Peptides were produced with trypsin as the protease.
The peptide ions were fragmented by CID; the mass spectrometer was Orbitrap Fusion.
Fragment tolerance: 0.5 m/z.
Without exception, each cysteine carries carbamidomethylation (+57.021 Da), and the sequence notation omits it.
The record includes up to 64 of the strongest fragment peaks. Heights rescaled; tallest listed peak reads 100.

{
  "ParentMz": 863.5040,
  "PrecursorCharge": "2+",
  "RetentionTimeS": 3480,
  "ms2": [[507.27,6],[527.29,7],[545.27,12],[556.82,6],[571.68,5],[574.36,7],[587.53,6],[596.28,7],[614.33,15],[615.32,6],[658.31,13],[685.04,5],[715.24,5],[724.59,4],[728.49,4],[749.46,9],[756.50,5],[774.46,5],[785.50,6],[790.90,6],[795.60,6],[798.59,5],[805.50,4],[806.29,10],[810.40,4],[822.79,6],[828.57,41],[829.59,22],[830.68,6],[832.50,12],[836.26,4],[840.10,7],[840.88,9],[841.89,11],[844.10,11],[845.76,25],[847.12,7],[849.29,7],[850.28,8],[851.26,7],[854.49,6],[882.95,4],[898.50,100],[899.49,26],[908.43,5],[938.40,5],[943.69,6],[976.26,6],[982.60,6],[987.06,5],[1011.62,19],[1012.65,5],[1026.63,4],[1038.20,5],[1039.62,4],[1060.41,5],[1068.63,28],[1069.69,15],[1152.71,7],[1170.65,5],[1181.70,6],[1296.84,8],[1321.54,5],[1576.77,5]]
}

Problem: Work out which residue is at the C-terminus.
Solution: K, lysine.

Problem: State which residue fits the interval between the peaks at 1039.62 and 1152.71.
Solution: Between the peaks lies a gap of 113.09, matching leucine or isoleucine (L/I), for which the residue mass is 113.08.

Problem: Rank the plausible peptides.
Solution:
- TLSKDIGIPGGLGELGAK | confident, 99%

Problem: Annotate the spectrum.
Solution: 527.29 -> b5-H2O, 545.27 -> b5, 574.36 -> y6, 658.31 -> b6, 756.50 -> y16^2, 828.57 -> b8, 829.59 -> b8+i, 854.49 -> p-H2O^2, 898.50 -> y10, 899.49 -> y10+i, 982.60 -> b10, 1011.62 -> y11, 1012.65 -> y11+i, 1039.62 -> b11, 1068.63 -> y12, 1069.69 -> y12+i, 1152.71 -> b12, 1296.84 -> y14

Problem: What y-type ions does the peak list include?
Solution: y6, y10, y11, y12, y14 and y16.

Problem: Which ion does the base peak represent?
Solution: The peak at m/z 898.50 comes from y10, that is, the last 10 residues (PGGLGELGAK), charge 1+.

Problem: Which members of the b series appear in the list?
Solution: b5, b6, b8, b10, b11 and b12.